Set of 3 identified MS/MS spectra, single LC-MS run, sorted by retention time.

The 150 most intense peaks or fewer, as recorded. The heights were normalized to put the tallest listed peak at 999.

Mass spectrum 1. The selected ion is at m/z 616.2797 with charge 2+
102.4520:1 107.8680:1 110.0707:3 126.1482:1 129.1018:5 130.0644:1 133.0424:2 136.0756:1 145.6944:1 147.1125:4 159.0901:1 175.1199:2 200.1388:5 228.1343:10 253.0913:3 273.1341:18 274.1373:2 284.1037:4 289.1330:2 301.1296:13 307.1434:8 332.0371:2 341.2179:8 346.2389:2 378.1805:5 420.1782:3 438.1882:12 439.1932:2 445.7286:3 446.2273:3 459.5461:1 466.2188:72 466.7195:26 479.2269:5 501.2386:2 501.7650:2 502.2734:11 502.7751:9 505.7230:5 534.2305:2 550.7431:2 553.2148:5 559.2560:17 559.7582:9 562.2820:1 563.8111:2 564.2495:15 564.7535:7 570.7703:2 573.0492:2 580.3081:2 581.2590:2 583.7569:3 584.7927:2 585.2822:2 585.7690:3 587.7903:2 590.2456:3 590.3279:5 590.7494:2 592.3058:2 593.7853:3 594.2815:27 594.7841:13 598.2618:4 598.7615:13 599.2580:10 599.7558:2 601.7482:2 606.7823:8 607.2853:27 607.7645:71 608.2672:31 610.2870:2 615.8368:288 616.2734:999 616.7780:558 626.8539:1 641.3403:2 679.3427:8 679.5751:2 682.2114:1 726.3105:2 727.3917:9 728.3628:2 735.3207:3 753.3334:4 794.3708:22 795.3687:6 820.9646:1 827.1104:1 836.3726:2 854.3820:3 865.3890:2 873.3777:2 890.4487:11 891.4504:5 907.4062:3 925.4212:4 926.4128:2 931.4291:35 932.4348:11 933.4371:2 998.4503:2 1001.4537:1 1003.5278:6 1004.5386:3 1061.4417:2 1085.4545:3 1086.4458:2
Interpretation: NWHDSITAC(cam)K, 99%
Chemical formula: C52H78N16O17S
Explained intensity: 17%
Observed mass: 1230.545 Da
Order not fixed by the main ion series: none
Peak identities: 147.1125 = y1, 307.1434 = y2, 378.1805 = y3, 479.2269 = y4, 592.3058 = y5, 679.3427 = y6, 794.3708 = y7, 931.4291 = y8, 466.2188 = y8²⁺, 559.2560 = y9²⁺, 301.1296 = b2, 438.1882 = b3, 553.2148 = b4, 753.3334 = b6, 854.3820 = b7, 925.4212 = b8, 1085.4545 = b9, 129.1018 = y1-H2O, 289.1330 = y2-H2O, 550.7431 = y9-NH3²⁺, 284.1037 = b2-NH3, 420.1782 = b3-H2O, 735.3207 = b6-H2O, 836.3726 = b7-H2O, 907.4062 = b8-H2O, 273.1341 = a2, 607.7645 = prec-NH3²⁺, 253.0913 = int HD, 110.0707 = imm H, 133.0424 = imm C(cam), 159.0901 = imm W, 274.1373 = a2 M+1, 439.1932 = b3 M+1, 466.7195 = y8²⁺ M+1, 559.7582 = y9²⁺ M+1, 608.2672 = prec-NH3²⁺ M+1, 795.3687 = y7 M+1, 932.4348 = y8 M+1, 933.4371 = y8 M+2

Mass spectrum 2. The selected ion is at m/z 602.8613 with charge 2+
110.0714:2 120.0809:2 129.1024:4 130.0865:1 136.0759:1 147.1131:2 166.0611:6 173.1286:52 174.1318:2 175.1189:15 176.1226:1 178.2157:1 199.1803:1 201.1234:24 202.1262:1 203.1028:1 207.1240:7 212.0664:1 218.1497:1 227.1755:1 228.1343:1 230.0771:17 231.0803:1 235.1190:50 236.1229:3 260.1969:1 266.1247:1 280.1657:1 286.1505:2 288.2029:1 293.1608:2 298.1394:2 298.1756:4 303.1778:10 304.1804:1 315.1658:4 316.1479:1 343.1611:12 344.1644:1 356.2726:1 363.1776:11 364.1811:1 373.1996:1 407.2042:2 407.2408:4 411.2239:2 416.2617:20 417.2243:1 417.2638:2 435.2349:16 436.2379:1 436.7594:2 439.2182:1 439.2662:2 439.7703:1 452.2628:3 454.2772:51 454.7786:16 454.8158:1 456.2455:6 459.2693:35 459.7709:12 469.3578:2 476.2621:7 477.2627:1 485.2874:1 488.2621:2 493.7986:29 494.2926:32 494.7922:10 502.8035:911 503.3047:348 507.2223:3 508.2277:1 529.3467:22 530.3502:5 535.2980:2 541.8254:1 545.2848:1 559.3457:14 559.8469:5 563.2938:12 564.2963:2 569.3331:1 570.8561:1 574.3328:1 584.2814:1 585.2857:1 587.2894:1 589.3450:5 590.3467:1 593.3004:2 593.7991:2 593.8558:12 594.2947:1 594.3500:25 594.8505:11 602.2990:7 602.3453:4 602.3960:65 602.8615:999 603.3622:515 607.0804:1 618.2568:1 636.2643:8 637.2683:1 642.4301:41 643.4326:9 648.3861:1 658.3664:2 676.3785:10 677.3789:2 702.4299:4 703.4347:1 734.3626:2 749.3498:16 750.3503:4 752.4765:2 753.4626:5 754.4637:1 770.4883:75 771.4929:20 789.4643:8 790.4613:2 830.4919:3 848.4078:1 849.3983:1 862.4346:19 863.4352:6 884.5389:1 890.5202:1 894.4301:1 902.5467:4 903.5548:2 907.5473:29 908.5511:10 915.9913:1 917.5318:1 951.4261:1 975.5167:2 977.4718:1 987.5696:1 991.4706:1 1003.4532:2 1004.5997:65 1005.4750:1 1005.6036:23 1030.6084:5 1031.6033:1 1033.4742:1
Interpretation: SLPHQLLLQR, 99%
Chemical formula: C54H93N17O14
Explained intensity: 91%
Observed mass: 1203.708 Da
Order not fixed by the main ion series: none
Peak identities: 175.1189 = y1, 303.1778 = y2, 416.2617 = y3, 529.3467 = y4, 642.4301 = y5, 770.4883 = y6, 907.5473 = y7, 454.2772 = y7²⁺, 1004.5997 = y8, 502.8035 = y8²⁺, 559.3457 = y9²⁺, 201.1234 = b2, 298.1756 = b3, 435.2349 = b4, 563.2938 = b5, 676.3785 = b6, 789.4643 = b7, 902.5467 = b8, 1030.6084 = b9, 286.1505 = y2-NH3, 753.4626 = y6-NH3, 890.5202 = y7-NH3, 987.5696 = y8-NH3, 494.2926 = y8-NH3²⁺, 280.1657 = b3-H2O, 417.2243 = b4-H2O, 545.2848 = b5-H2O, 658.3664 = b6-H2O, 884.5389 = b8-H2O, 173.1286 = a2, 407.2408 = a4, 535.2980 = a5, 648.3861 = a6, 593.8558 = prec-H2O²⁺, 594.3500 = prec-NH3²⁺, 602.8615 = prec²⁺, 199.1803 = int LL-CO, 207.1240 = int PH-CO, 227.1755 = int LL, 235.1190 = int PH, 266.1247 = int HQ, 363.1776 = int PHQ, 476.2621 = int LPHQ, 589.3450 = int PHQLL, 702.4299 = int PHQLLL, 110.0714 = imm H, 174.1318 = a2 M+1, 176.1226 = y1 M+1, 202.1262 = b2 M+1, 236.1229 = int PH M+1, 304.1804 = y2 M+1, 364.1811 = int PHQ M+1, 417.2638 = y3 M+1, 436.2379 = b4 M+1, 454.7786 = y7²⁺ M+1, 477.2627 = int LPHQ M+1, 494.7922 = y8-NH3²⁺ M+1, 503.3047 = y8²⁺ M+1, 530.3502 = y4 M+1, 559.8469 = y9²⁺ M+1, 564.2963 = b5 M+1, 590.3467 = int PHQLL M+1, 594.8505 = prec-NH3²⁺ M+1, 603.3622 = prec²⁺ M+1, 643.4326 = y5 M+1, 677.3789 = b6 M+1, 703.4347 = int PHQLLL M+1, 754.4637 = y6-NH3 M+1, 771.4929 = y6 M+1, 790.4613 = b7 M+1, 903.5548 = b8 M+1, 908.5511 = y7 M+1, 1005.6036 = y8 M+1, 1031.6033 = b9 M+1

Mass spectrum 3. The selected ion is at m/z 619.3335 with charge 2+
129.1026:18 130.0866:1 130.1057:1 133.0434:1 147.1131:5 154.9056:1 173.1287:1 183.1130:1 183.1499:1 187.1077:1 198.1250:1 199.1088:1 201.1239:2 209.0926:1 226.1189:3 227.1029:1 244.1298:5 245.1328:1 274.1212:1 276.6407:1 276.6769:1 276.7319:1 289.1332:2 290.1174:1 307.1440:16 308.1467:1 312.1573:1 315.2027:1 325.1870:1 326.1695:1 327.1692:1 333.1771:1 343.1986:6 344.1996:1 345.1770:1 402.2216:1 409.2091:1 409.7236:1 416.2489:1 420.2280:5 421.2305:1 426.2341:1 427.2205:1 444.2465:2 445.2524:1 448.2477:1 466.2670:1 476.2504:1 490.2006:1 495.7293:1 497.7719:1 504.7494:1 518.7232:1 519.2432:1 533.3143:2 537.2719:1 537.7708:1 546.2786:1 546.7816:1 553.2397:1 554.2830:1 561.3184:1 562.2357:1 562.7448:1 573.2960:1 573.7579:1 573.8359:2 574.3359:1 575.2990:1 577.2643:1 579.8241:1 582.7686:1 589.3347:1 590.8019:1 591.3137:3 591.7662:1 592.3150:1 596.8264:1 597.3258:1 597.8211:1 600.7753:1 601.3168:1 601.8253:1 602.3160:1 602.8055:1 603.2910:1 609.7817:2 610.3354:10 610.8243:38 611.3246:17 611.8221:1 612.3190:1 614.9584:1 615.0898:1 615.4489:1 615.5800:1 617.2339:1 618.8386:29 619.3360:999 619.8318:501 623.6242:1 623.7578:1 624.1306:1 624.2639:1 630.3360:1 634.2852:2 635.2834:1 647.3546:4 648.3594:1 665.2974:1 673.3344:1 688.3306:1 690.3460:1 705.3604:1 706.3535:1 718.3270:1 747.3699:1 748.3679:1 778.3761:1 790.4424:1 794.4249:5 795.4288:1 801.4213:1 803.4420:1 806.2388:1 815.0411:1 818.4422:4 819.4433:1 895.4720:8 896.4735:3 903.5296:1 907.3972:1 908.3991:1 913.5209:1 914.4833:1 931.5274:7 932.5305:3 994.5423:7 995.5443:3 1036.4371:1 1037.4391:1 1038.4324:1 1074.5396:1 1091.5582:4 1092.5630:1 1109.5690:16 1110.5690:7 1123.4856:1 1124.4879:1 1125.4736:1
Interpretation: KDVTFNIIC(cam)K, 99%
Chemical formula: C55H92N14O16S
Explained intensity: 96%
Observed mass: 1236.652 Da
Order not fixed by the main ion series: none
Peak identities: 147.1131 = y1, 307.1440 = y2, 420.2280 = y3, 533.3143 = y4, 647.3546 = y5, 794.4249 = y6, 895.4720 = y7, 994.5423 = y8, 497.7719 = y8²⁺, 1109.5690 = y9, 244.1298 = b2, 343.1986 = b3, 444.2465 = b4, 591.3137 = b5, 705.3604 = b6, 818.4422 = b7, 409.7236 = b7²⁺, 931.5274 = b8, 466.2670 = b8²⁺, 1091.5582 = b9, 546.2786 = b9²⁺, 129.1026 = y1-H2O, 130.0866 = y1-NH3, 289.1332 = y2-H2O, 290.1174 = y2-NH3, 226.1189 = b2-H2O, 227.1029 = b2-NH3, 325.1870 = b3-H2O, 326.1695 = b3-NH3, 426.2341 = b4-H2O, 427.2205 = b4-NH3, 688.3306 = b6-NH3, 801.4213 = b7-NH3, 913.5209 = b8-H2O, 1074.5396 = b9-NH3, 537.2719 = b9-H2O²⁺, 537.7708 = b9-NH3²⁺, 315.2027 = a3, 416.2489 = a4, 790.4424 = a7, 903.5296 = a8, 610.3354 = prec-H2O²⁺, 610.8243 = prec-NH3²⁺, 619.3360 = prec²⁺, 173.1287 = int VT-CO, 183.1130 = int VT-H2O, 201.1239 = int VT, 274.1212 = int IC(cam), 476.2504 = int TFNI, 133.0434 = imm C(cam), 130.1057 = y1-H2O M+1, 245.1328 = b2 M+1, 308.1467 = y2 M+1, 344.1996 = b3 M+1, 421.2305 = y3 M+1, 445.2524 = b4 M+1, 546.7816 = b9²⁺ M+1, 592.3150 = b5 M+1, 611.3246 = prec-NH3²⁺ M+1, 611.8221 = prec-NH3²⁺ M+2, 612.3190 = prec-NH3²⁺ M+3, 619.8318 = prec²⁺ M+1, 648.3594 = y5 M+1, 795.4288 = y6 M+1, 819.4433 = b7 M+1, 896.4735 = y7 M+1, 932.5305 = b8 M+1, 995.5443 = y8 M+1, 1092.5630 = b9 M+1, 1110.5690 = y9 M+1

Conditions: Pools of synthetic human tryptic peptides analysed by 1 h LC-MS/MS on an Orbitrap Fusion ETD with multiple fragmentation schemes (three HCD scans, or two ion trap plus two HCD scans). Conditions of this sample: run type: standard. For these spectra the fragmentation method was HCD. Source: synthetic peptides.